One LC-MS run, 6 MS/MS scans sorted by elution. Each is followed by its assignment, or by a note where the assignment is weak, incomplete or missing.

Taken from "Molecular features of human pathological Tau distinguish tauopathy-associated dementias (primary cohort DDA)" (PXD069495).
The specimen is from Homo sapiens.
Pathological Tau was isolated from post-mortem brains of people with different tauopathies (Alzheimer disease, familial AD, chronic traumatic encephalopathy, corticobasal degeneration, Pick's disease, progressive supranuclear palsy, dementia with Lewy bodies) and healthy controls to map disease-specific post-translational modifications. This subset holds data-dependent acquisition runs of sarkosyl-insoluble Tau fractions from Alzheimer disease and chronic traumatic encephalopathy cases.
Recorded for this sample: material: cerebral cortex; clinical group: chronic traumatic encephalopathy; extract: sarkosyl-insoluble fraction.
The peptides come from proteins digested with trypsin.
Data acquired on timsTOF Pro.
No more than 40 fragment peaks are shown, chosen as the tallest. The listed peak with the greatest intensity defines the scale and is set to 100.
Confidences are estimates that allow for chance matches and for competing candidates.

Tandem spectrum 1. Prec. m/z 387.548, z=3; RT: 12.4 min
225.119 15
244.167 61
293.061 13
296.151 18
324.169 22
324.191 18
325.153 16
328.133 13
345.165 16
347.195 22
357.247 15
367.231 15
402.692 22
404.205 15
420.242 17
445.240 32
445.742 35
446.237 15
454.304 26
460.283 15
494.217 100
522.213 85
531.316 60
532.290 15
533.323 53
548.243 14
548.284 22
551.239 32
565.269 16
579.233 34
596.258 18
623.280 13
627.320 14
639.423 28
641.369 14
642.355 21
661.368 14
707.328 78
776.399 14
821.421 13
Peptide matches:
  ES(-18.01)WHGKPLPK [uncertain]
  E(-18.01)SWHGKPLPK [outside chance]
Precursor neutral mass: 1159.622 Da
Assignments (first sequence): y(2) 244.167, b(6)-H2O(2+) 345.165, y(3) 357.247, b(7)(2+) 402.692, y(4) 454.304, a(4) 494.217, b(4) 522.213, a(5) 551.239, b(5) 579.233, y(6) 639.423, b(6) 707.328

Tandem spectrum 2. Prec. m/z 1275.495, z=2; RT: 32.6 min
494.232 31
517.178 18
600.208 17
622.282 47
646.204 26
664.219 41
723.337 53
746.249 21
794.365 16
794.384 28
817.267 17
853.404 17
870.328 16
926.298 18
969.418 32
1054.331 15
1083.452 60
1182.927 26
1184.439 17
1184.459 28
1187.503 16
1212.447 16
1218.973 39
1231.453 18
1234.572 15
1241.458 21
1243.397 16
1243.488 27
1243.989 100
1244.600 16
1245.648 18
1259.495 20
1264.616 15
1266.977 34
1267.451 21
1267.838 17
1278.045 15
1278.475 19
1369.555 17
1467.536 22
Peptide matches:
  NADMSEDM(+31.99)QQDAVDC(+71.04)ATQAM(+15.99)EK [outside chance]
  NADM(+31.99)SEDMQQDAVDC(+71.04)ATQAM(+15.99)EK [outside chance]
Precursor neutral mass: 2548.975 Da
Assignments (first sequence): y(4) 494.232, y(5) 622.282, y(6) 723.337, y(7) 794.365, b(8) 926.298, b(9) 1054.331, y(9) 1083.452, y(20)(2+) 1182.927, prec-CH4SO(2+) 1243.488, prec-NH3(2+) 1266.977, b(13) 1467.536

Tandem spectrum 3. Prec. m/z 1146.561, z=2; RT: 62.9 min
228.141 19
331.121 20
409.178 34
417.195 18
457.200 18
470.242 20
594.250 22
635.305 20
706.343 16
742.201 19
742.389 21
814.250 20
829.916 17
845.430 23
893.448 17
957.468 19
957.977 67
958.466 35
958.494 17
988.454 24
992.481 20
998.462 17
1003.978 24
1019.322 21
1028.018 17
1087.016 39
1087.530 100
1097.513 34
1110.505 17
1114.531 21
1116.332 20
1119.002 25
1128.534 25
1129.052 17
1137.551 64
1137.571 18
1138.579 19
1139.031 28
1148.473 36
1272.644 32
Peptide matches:
  VGGTKPAGGDFGEVLNSAANASATT [uncertain]
Precursor neutral mass: 2291.107 Da
Assignments: y(7) 635.305, y(8) 706.343, b(21)(2+) 957.468, b(22)-NH3(2+) 992.481, b(23)-NH3(2+) 1028.018, b(24)(2+) 1087.016, prec-H2O(2+) 1137.551, b(14) 1272.644

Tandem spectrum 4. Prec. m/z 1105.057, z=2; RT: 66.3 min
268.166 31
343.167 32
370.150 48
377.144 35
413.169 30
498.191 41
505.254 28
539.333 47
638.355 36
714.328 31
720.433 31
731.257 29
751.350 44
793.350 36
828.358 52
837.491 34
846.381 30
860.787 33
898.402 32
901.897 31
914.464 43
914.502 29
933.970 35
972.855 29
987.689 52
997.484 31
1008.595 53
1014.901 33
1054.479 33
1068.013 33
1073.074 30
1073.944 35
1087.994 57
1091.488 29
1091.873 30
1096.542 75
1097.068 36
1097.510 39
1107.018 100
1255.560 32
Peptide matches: unassigned
Precursor neutral mass: 2208.099 Da

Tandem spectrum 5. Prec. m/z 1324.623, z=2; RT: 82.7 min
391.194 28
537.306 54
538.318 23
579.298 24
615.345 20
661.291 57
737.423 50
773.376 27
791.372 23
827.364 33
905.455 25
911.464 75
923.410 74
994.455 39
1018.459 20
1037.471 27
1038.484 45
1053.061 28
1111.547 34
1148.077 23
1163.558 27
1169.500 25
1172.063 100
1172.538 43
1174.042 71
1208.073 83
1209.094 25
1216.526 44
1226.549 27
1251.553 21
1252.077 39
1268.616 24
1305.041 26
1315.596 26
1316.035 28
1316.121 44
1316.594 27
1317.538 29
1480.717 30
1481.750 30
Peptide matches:
  AYAPSGNYVAC(+71.04)GGLDNIC(+71.04)SIYNLK [probable]
Monoisotopic mass: 2647.2411 Da | Intensity explained: 39% | Bond coverage: 8 of 23 | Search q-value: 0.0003 | Precursor neutral mass: 2647.231 Da
Assignments: int. IYN 391.194, y(4) 537.306, b(7) 661.291, y(6) 737.423, y(7) 911.464, b(9) 923.410, b(10) 994.455, y(21)-NH3(2+) 1163.558, y(21)(2+) 1172.063, prec-NH3(2+) 1316.121, y(13) 1480.717

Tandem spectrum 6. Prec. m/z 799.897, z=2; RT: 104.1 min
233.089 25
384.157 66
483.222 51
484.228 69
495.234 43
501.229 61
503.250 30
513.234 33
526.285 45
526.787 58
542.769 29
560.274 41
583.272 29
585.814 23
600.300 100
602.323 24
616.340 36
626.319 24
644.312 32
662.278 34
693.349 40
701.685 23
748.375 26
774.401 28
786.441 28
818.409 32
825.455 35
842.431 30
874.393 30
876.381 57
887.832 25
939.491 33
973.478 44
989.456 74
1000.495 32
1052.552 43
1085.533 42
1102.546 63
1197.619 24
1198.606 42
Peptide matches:
  DVNTAVM(+15.99)ELLIMAY [probable]
Monoisotopic mass: 1597.7732 Da | Intensity explained: 40% | Bond coverage: 6 of 13 | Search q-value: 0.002 | Precursor neutral mass: 1597.779 Da
Assignments: y(3) 384.157, b(5)-H2O 483.222, b(5) 501.229, int. M(+15.99)ELL 503.250, b(6)-NH3 583.272, b(6) 600.300, b(8) 876.381, b(9) 989.456, b(10)-NH3 1085.533, b(10) 1102.546, b(11)-H2O 1197.619, b(11)-NH3 1198.606